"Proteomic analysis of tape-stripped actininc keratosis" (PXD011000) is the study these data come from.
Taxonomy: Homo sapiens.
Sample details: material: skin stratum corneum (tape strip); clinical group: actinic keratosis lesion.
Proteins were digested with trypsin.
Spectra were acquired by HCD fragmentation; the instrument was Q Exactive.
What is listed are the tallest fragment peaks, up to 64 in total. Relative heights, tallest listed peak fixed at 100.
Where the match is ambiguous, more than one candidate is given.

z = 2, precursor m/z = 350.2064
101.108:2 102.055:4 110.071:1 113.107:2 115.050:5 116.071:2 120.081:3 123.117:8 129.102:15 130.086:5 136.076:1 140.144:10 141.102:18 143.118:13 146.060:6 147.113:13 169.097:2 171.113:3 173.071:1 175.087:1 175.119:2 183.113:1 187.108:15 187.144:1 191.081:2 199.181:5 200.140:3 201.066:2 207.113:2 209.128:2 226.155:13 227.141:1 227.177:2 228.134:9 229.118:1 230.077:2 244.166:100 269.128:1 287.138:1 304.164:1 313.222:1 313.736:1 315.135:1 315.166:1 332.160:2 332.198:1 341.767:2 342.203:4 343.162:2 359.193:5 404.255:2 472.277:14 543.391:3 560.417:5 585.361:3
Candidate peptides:
#1 GGIIDPK: 99%
Mods: none | Explained intensity: 65% | Bonds covered: 5 of 6 | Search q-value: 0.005 | Observed mass: 698.398 Da | Residues the ladder does not order: none
Assigned peaks: 147.11 = y1 | 244.17 = y2 | 359.19 = y3 | 472.28 = y4 | 585.36 = y5 | 115.05 = b2 | 228.13 = b3 | 129.10 = y1-H2O | 130.09 = y1-NH3 | 226.16 = y2-H2O | 227.14 = y2-NH3 | 200.14 = a3 | 143.12 = GI-CO internal | 171.11 = GI internal | 199.18 = II-CO internal | 227.18 = II internal | 229.12 = ID internal | 342.20 = IID internal | 101.11 = K immonium